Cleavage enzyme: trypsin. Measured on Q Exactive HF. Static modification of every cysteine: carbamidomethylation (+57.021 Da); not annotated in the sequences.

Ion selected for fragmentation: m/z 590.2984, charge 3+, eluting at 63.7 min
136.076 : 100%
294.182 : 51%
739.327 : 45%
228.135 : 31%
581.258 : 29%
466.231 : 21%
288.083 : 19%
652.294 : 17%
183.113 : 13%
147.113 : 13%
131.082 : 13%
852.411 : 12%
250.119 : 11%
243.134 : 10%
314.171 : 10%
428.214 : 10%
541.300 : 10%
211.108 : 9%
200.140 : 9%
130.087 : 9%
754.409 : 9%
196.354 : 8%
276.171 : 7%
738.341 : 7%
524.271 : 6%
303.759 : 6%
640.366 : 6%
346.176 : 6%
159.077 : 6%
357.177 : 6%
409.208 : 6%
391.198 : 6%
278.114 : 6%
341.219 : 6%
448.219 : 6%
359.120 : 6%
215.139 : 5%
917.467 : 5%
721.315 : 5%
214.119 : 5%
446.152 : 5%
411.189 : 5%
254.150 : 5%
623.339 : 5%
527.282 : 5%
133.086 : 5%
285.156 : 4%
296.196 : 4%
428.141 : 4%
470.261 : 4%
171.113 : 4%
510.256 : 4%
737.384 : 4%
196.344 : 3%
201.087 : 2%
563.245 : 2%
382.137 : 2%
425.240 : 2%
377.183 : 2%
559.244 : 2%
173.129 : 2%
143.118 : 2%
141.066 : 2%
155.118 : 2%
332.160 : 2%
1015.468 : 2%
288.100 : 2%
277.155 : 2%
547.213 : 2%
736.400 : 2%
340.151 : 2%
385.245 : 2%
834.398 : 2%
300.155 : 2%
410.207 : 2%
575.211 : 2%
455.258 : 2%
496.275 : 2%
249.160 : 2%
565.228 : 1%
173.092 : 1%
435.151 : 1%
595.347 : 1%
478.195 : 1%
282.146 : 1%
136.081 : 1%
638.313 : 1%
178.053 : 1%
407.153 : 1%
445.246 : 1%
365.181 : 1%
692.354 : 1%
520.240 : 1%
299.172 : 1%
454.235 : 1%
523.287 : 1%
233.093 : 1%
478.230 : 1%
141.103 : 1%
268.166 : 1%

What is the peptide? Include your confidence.
LNLEAVNYLSAN(deam)GDFK
P(correct): 0.99
Close rivals: none found

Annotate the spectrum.
mz,ion
147.113,y1
294.182,y2
409.208,y3
466.231,y4
581.258,y5
652.294,y6
739.327,y7
852.411,y8
1015.468,y9
228.135,b2
341.219,b3
470.261,b4
541.300,b5
640.366,b6
754.409,b7
917.467,b8
130.087,y1-NH3
276.171,y2-H2O
277.155,y2-NH3
391.198,y3-H2O
448.219,y4-H2O
563.245,y5-H2O
721.315,y7-H2O
834.398,y8-H2O
211.108,b2-NH3
523.287,b5-H2O
524.271,b5-NH3
623.339,b6-NH3
736.400,b7-H2O
737.384,b7-NH3
200.140,a2
131.082,internal SA-CO
141.066,internal SA-H2O
143.118,internal AV-CO
159.077,internal SA
171.113,internal AV
173.092,internal EA-CO
201.087,internal EA
214.119,internal VN
215.139,internal LE-CO
243.134,internal LE
250.119,internal NY-CO
278.114,internal NY
282.146,internal EAV-H2O
285.156,internal AVN
288.083,internal N(deam)GD
300.155,internal EAV
314.171,internal LEA
357.177,internal NLE
359.120,internal AN(deam)GD
377.183,internal VNY
428.214,internal NLEA
435.151,internal N(deam)GDF
478.230,internal NYLS
136.076,imm Y

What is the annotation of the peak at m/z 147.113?
The m/z 147.113 peak is y1, meaning the last residue (K), charge 1+.

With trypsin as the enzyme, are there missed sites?
It has none.

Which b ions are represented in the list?
b2, b3, b4, b5, b6, b7 and b8.